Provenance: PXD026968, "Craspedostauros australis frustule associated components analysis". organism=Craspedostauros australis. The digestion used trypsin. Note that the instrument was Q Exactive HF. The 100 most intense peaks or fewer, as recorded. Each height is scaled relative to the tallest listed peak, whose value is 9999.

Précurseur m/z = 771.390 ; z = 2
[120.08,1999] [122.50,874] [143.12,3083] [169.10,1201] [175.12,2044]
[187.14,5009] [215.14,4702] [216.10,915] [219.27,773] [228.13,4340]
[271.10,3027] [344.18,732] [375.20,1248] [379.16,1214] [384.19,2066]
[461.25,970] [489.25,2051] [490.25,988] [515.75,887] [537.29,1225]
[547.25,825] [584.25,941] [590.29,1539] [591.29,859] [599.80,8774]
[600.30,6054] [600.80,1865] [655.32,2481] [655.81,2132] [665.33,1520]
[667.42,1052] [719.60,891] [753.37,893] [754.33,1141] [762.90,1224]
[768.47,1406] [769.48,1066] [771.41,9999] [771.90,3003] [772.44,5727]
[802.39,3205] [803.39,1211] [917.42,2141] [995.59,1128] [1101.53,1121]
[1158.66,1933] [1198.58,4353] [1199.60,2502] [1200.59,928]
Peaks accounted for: y1 +R = 175.12, y5 = 537.29, y6 +Q = 665.33, y7 +H = 802.39, y8 +D = 917.42, y9(2+) +L = 515.75, y10 +A = 1101.53, y11 +P = 1198.58, y11(2+) = 599.80, b2 +TL = 215.14, b3 +E = 344.18, b12(2+) = 655.81, y12-18(2+) = 655.32, a2 = 187.14, internal PA = 169.10, internal ASG = 216.10, imm. F = 120.08, y11(2+) iso1 = 600.30, y11(2+) iso2 = 600.80, y7 iso1 = 803.39, y11 iso1 = 1199.60
Ranking:
1) TLEPALDHQFASGR: 99%
Mods: none | Molecular formula: C67H104N20O22 | Cleavages seen: 10 of 13 | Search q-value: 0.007 | From protein: 40S ribosomal protein S8 (CAUS1442_LOCUS1230, A0A7R9WM72) | Protein's organism: Craspedostauros australis | Neutral mass: 1540.765 Da